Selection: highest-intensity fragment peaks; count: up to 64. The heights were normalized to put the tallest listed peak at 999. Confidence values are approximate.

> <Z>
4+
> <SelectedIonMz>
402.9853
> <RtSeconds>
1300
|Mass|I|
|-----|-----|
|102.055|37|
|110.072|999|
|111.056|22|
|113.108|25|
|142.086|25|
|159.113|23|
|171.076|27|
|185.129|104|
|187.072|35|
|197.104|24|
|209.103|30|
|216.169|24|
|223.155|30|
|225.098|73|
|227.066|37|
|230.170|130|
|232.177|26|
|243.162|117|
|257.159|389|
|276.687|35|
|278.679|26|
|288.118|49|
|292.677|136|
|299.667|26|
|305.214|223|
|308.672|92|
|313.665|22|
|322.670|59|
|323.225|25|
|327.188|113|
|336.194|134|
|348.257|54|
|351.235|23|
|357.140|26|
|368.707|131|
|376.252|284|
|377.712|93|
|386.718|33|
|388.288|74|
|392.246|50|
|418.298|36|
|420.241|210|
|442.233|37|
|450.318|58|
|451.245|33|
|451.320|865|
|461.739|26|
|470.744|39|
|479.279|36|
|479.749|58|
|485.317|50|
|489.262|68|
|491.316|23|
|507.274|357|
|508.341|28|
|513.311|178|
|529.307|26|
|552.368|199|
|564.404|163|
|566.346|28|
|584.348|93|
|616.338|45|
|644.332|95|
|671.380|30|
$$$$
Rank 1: (+304.21)-AHASTEGVTK(+304.21)
Probability correct: 0.99
PTMs: a TMTpro tag on the N-terminus and a TMTpro tag on K10 | Error: -0.4 ppm | Observed mass: 1607.912 Da | Order not shown by the fragments: E6-G7
Labelled peaks: Imm-E at 102.06 | Imm-H at 110.07 | internal EG at 187.07 | internal HA at 209.10 | b2 2+ at 257.16 | y2 2+ at 276.69 | internal TEG at 288.12 | b3 2+ at 292.68 | cleaved tag at 305.21 | b4-H2O 2+ at 327.19 | b4 2+ at 336.19 | a1 at 348.26 | b1 at 376.25 | b5-H2O 2+ at 377.71 | b5 2+ at 386.72 | b6-H2O 2+ at 442.23 | y1 at 451.32 | b7-H2O 2+ at 470.74 | b7 2+ at 479.75 | a2 at 485.32 | b2 at 513.31 | y2 at 552.37 | b3 at 584.35 | b4 at 671.38

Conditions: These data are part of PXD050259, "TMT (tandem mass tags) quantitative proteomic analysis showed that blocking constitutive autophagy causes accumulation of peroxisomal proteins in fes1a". The material is from Arabidopsis thaliana. Conditions of this sample: material: seedlings; medium: MS solid medium. The proteins had been digested by trypsin. For these measurements the instrument was Q Exactive HF and fragmentation was done by HCD.